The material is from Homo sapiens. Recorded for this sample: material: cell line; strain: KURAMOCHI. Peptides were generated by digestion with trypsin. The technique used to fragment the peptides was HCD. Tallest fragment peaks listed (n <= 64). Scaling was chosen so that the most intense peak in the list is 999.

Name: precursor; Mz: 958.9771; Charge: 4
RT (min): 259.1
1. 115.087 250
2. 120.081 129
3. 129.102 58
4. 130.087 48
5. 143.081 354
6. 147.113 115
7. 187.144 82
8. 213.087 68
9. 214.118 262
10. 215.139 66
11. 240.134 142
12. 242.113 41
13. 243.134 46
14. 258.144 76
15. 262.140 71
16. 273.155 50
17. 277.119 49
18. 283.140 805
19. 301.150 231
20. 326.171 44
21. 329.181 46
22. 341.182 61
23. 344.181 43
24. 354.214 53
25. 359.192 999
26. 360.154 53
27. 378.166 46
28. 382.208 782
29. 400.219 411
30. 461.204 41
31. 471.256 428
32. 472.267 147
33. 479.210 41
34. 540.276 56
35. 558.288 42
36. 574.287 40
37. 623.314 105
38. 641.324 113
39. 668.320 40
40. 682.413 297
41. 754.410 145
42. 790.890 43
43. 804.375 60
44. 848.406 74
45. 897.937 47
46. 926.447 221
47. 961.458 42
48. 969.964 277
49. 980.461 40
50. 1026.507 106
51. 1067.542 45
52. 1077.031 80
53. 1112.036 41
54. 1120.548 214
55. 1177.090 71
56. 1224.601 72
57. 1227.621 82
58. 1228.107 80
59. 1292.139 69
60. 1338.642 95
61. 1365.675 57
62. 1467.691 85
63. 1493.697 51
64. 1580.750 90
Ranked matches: {"(carb)-VASVASTLETTFETISTLSGVDLENGTC(cam)SHPLIPDK": "99%"}
Mods: carbamylation on the N-terminus and carbamidomethylation on C28
Elemental formula: C164H266N42O61S
Calculated mass: 3831.8724 Da
Error: +1.8 ppm
Share of listed intensity explained: 91%
From protein: Isoleucine--tRNA ligase, mitochondrial (IARS2, Q9NSE4)
Protein's organism: Homo sapiens
Order not fixed by the main ion series: T7-T11, G26-H30, P31-I33
Ions assigned: [(359.192, "y3"), (283.140, "b3-H2O"), (382.208, "b4-H2O"), (471.256, "b5"), (400.219, "b4"), (143.081, "b1"), (682.413, "y6"), (969.964, "y18²⁺"), (214.118, "b2"), (115.087, "a1"), (301.150, "b3"), (926.447, "y17²⁺"), (1120.548, "y21²⁺"), (754.410, "b8-H2O"), (240.134, "int(ASV-H2O)"), (120.081, "imm F"), (147.113, "y1"), (641.324, "b7-H2O"), (1026.507, "y19²⁺"), (1338.642, "y12"), (1467.691, "y13"), (187.144, "int(TL-CO)"), (1227.621, "y23²⁺"), (1077.031, "y20²⁺"), (258.144, "int(ASV)"), (848.406, "y15²⁺"), (1224.601, "y11"), (1177.090, "y22²⁺"), (262.140, "y2"), (1292.139, "y24²⁺"), (213.087, "int(PD)"), (215.139, "int(TL)"), (341.182, "y3-H2O"), (129.102, "y1-H2O"), (1365.675, "y25²⁺"), (540.276, "b6-H2O"), (360.154, "int(TFE-H2O)"), (273.155, "a3"), (277.119, "int(FE)"), (130.087, "y1-NH3"), (897.937, "y16²⁺"), (243.134, "int(LE)"), (378.166, "int(TFE)"), (329.181, "int(ASVA)"), (326.171, "int(IPD)"), (790.890, "y14²⁺"), (344.181, "int(TLE)"), (558.288, "b6"), (961.458, "y18-NH3²⁺"), (479.210, "int(ETTF)"), (1112.036, "y21-NH3²⁺")]